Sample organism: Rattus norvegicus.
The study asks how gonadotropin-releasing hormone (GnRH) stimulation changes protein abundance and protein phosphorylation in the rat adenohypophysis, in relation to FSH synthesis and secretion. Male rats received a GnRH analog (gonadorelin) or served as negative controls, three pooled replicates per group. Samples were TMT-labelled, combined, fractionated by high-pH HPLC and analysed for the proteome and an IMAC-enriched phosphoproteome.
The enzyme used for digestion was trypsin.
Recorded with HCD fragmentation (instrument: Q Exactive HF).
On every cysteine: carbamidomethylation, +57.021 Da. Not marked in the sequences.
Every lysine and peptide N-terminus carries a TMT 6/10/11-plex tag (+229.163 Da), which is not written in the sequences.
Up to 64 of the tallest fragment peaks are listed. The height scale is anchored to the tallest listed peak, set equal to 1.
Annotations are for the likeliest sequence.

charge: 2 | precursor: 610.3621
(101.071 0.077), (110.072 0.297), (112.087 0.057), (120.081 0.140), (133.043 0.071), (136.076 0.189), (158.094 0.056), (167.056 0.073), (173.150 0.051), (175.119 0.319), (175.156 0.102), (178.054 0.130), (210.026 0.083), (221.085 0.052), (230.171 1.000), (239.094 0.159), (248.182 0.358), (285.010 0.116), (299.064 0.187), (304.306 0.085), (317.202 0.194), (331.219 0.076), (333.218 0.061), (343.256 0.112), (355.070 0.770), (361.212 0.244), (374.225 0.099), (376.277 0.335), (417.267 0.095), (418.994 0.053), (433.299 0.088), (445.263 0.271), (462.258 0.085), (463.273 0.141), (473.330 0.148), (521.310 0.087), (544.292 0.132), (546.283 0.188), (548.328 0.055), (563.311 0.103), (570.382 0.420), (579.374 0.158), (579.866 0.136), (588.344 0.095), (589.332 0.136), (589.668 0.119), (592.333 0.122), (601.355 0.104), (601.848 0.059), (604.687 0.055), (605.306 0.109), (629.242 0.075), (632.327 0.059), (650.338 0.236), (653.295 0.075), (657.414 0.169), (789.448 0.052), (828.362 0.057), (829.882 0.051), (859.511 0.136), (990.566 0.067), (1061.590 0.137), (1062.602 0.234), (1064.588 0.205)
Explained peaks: 376.277 y1; 473.330 y2; 570.382 y3; 657.414 y4; 859.511 y6; 361.212 b1; 462.258 b2; 563.311 b3; 650.338 b4; 632.327 b4-H2O; 333.218 a1; 601.355 precursor-H2O 2+; 601.848 precursor-NH3 2+; 230.171 whole tag
Peptide: MTTSPPK, 99%
Modifications: only the fixed ones
Calculated mass: 1218.7048 Da
Intensity explained: 32%
Cleavages seen: 6 of 6
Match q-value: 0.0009